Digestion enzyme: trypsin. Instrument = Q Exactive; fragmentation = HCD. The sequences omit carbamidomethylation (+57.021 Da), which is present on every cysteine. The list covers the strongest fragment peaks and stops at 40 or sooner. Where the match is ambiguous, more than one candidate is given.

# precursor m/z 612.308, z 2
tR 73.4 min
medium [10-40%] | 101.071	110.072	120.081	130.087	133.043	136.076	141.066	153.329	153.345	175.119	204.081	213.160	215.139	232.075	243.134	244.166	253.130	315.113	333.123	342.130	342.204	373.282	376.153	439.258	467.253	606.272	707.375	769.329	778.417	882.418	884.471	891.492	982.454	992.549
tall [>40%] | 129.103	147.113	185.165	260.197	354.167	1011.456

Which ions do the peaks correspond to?
147.113: y1, 185.165: a2, 129.103: y1-H2O, 1011.456: y8, 136.076: Y immonium, 213.160: b2, 769.329: y6, 130.087: y1-NH3, 882.418: y7, 133.043: C(cam) immonium, 606.272: y5, 101.071: Q immonium, 342.204: b3

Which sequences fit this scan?
LVELYCQGNK (confidence 99%)

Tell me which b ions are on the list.
b2 and b3.